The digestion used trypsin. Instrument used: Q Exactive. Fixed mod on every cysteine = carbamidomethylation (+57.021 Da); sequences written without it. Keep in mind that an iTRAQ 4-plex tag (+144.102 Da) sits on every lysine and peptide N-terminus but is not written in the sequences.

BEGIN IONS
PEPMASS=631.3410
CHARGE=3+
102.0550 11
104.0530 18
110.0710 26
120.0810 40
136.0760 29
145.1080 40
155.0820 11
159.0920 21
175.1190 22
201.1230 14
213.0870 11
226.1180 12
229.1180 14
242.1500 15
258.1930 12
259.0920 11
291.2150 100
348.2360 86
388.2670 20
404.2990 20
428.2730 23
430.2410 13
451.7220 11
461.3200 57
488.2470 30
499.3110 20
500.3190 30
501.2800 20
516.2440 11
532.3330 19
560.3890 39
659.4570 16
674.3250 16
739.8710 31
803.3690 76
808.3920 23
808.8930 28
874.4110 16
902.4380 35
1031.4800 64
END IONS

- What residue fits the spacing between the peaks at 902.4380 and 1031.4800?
  The difference is 129.0420, which corresponds to glutamate (E), residue mass 129.0426.

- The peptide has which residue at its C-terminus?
  Residue: lysine (K).

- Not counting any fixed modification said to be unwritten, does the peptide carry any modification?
  None to report.

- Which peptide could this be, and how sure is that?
  EVDWEVEMAVVIGK - near certain

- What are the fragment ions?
  102.0550,immonium E
104.0530,immonium M
145.1080,tag ion
159.0920,immonium W
201.1230,int EV-CO
229.1180,int EV
291.2150,y1+
348.2360,y2+
461.3200,y3+
488.2470,b3+
560.3890,y4+
659.4570,y5+
674.3250,b4+
803.3690,b5+
902.4380,b6+
1031.4800,b7+

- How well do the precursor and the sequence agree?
  The calculated m/z is 631.3408, so the error is +0.4 ppm.